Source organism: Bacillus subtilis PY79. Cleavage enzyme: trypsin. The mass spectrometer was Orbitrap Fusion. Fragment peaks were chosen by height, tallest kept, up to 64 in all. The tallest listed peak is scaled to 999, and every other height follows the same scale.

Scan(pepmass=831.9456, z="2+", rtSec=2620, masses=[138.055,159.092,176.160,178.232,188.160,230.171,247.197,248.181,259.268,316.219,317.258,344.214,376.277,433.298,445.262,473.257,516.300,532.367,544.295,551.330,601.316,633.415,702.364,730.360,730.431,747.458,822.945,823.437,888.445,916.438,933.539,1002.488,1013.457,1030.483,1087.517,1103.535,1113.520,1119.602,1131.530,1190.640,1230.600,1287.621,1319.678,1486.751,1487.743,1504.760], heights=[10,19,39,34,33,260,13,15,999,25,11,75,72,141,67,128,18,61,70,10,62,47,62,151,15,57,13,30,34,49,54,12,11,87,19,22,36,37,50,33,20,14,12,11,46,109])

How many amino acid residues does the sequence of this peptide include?
Residues: 11.

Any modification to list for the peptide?
Yes. Reportable: a TMT 6/10/11-plex tag on the N-terminus and a TMT 6/10/11-plex tag on K11.

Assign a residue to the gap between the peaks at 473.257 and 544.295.
The spacing of 71.038 matches alanine (A), whose residue mass is 71.037.

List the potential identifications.
[+229.1629]-NEAGEWNTVGK[+229.1629]
Confidence: secure, 99%

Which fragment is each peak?
mz,ion
159.092,imm. W
230.171,tag ion
316.219,a1
344.214,b1
376.277,y1
433.298,y2
445.262,a2
473.257,b2
516.300,a3
532.367,y3
544.295,b3
601.316,b4
633.415,y4
702.364,a5
730.360,b5
730.431,y5-NH3
747.458,y5
822.945,parent-H2O++
823.437,parent-NH3++
888.445,a6
916.438,b6
933.539,y6
1002.488,a7
1013.457,b7-NH3
1030.483,b7
1103.535,a8
1113.520,b8-H2O
1119.602,y8
1131.530,b8
1190.640,y9
1230.600,b9
1287.621,b10
1319.678,y10

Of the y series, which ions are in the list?
y1, y2, y3, y4, y5, y6, y8, y9 and y10.

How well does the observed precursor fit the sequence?
Theory gives m/z 831.9462; the error is then -0.7 ppm.

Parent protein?
Endospore coat-associated protein YheC (yheC, O07544), residues 228 to 238.

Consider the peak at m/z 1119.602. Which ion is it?
The signal at m/z 1119.602 is annotated y8: the last 8 residues (GEWNTVGK), charge 1+.